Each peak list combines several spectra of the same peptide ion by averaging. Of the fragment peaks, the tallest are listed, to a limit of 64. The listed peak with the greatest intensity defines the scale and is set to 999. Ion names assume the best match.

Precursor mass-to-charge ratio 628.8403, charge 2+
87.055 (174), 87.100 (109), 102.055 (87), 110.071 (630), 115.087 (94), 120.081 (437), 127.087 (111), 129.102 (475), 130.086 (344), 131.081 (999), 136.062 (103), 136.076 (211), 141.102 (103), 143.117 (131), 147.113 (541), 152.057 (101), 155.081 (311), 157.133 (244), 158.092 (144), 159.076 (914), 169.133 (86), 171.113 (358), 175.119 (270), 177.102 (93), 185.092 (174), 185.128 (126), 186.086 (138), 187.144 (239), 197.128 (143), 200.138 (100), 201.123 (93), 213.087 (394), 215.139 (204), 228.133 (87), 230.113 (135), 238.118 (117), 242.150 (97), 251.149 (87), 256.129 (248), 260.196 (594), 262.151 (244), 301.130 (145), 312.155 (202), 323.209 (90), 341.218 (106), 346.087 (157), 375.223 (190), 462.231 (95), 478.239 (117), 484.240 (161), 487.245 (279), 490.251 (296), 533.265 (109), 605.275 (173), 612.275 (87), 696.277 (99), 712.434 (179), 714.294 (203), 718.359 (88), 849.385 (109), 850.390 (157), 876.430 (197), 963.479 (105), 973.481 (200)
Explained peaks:
y1 +K 147.113
y2 +I 260.196
y3 +D 375.223
y4 +N(+0.98) 490.251
y5 +D 605.275
y6 +I 718.359
y8 +GT 876.430
y9 +P 973.481
y9^2+ 487.245
b2 +IG 171.113
y1-H2O 129.102
y1-NH3 130.086
y9-H2O^2+ 478.239
a2 143.117
internal PGT-H2O 238.118
internal PGT 256.129
internal DN(+0.98)D 346.087
internal PGTID 484.240
First choice: IGLPGTIDN(+0.98)DIK, very strong
Modified residues: deamidation on N9 | Monoisotopic mass: 1255.6660 Da | Matched intensity: 34% | Cleavages seen: 9 of 11 | Species: Escherichia coli

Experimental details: The sample was taken from Escherichia coli. These are HCD spectra.